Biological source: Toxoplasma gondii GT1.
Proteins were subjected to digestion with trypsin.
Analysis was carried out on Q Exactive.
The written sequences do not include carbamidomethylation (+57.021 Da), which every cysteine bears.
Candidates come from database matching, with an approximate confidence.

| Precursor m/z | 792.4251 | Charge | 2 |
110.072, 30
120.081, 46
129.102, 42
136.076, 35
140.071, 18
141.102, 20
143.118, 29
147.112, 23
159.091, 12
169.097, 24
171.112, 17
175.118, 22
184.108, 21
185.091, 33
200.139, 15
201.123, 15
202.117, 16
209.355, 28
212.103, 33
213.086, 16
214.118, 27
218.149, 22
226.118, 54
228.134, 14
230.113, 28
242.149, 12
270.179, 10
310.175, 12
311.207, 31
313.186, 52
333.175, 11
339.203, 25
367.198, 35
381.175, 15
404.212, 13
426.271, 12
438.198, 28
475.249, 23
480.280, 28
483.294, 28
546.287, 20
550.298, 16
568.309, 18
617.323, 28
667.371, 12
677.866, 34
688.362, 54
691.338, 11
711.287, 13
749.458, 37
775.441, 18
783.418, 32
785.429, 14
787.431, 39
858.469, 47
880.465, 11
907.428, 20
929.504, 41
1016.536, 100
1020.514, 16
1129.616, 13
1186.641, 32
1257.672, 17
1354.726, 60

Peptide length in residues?
Peptide length = 18 residues.

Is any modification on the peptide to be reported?
Modifications to report: none.

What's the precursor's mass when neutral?
1582.836 Da, the result of (m/z minus 1.00728) times 2.

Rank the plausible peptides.
QTPAGLSAAVAAAAADAK [99%]

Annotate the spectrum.
y1 (147.112); y2 (218.149); y3 (333.175); y4 (404.212); y5 (475.249); y6 (546.287); y7 (617.323); y8 (688.362); y9 (787.431); y10 (858.469); y11 (929.504); y12 (1016.536); y13 (1129.616); y14 (1186.641); y15 (1257.672); y16 (1354.726); y16++ (677.866); b2 (230.113); b6 (568.309); y1-H2O (129.102); y2-H2O (200.139); y2-NH3 (201.123); b2-H2O (212.103); b2-NH3 (213.086); b4-NH3 (381.175); b5-NH3 (438.198); b6-H2O (550.298); a2 (202.117); p-H2O++ (783.418); int. PA-CO (141.102); int. GL-CO (143.118); int. PA (169.097); int. GL (171.112); int. AAA (214.118); int. PAG (226.118); int. AGL (242.149); int. AAVA (313.186); int. PAGL (339.203)

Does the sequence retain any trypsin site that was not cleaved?
No missed sites.

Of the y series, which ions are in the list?
y1, y2, y3, y4, y5, y6, y7, y8, y9, y10, y11, y12, y13, y14, y15 and y16.